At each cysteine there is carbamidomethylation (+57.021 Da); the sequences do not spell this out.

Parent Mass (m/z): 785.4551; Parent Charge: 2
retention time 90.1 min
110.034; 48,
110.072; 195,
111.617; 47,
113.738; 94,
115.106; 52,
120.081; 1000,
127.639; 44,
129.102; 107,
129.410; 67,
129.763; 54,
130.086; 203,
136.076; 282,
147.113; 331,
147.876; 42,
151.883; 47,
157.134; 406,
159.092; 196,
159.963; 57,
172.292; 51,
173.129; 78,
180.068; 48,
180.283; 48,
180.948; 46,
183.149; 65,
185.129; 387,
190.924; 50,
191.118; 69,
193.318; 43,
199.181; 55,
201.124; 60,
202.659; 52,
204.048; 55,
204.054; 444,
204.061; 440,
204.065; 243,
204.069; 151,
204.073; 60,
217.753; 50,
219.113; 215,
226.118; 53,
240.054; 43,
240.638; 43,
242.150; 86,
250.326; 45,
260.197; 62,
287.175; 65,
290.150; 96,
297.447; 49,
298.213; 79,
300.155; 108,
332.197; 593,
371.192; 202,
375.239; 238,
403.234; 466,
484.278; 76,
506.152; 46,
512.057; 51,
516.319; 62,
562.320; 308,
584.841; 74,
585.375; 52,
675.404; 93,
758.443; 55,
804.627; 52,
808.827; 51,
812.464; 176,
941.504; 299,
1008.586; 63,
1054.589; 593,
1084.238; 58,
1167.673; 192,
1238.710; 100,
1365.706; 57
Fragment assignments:
110.072 Imm-H
120.081 Imm-F
129.102 y(1)-H2O+
130.086 y(1)-NH3+
147.113 y(1)+
157.134 a(2)+
173.129 internal LS-CO
185.129 b(2)+
191.118 internal AF-CO
201.124 internal LS
219.113 internal AF
242.150 internal QL
260.197 y(2)+
290.150 internal AFA
298.213 internal AII
332.197 b(3)+
375.239 a(4)+
403.234 b(4)+
516.319 b(5)+
562.320 y(5)+
675.404 y(6)+
758.443 b(7)+
812.464 y(7)+
941.504 y(8)+
1008.586 b(9)+
1054.589 y(9)+
1167.673 y(10)+
1238.710 y(11)+
Peptide candidates:
1) LAFAIIEHLSSQLK 0.99
PTMs: none
Theoretical neutral mass: 1568.8926 Da
Explained intensity: 62%
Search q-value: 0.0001
Residues the ladder does not order: L1-A2, S10-Q12

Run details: Proteins were subjected to digestion with trypsin. Acquisition instrument: Q Exactive.